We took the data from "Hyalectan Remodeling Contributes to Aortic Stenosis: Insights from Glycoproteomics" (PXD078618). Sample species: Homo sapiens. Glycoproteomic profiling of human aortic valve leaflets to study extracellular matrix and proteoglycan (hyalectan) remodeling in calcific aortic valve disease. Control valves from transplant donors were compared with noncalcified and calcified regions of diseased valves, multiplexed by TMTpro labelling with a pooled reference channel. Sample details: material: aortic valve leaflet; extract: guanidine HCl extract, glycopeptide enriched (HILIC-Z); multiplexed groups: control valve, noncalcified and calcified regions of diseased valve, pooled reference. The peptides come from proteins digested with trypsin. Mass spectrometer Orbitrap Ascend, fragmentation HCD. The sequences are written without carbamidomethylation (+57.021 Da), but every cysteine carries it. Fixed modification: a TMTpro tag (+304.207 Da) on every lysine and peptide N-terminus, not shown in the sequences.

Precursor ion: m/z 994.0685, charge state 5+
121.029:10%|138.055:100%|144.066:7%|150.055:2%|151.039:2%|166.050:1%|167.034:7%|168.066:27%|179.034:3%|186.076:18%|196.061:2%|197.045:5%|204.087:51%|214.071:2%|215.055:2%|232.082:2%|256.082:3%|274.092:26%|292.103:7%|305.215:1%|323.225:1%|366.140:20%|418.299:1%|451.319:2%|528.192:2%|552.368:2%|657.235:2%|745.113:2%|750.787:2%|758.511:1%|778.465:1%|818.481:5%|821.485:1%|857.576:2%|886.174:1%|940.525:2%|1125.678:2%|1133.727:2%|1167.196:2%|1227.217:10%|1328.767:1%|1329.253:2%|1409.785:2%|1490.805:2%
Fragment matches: 138.055 = ox HexNAc fragment | 204.087 = ox HexNAc | 168.066 = ox HexNAc-2H2O | 274.092 = ox NeuAc-H2O | 366.140 = ox HexHexNAc | 186.076 = ox HexNAc-H2O | 1227.217 = Y1^2 | 292.103 = ox NeuAc | 144.066 = ox HexNAc fragment | 818.481 = Y1^3 | 1125.678 = Y0^2 | 750.787 = Y0^3 | 528.192 = ox Hex2HexNAc | 1409.785 = Y3^2 | 552.368 = y2 | 451.319 = y1 | 657.235 = ox HexHexNAcNeuAc | 1490.805 = Y4^2 | 857.576 = b5 | 1133.727 = b7 | 1328.767 = Y2^2 | 305.215 = intact tag | 758.511 = b4 | 418.299 = b1 | 886.174 = Y2^3
Assignment: LLQVVYLHSNNITK carrying about 2716 Da of N-glycan of unsettled composition
Assignment confidence: very likely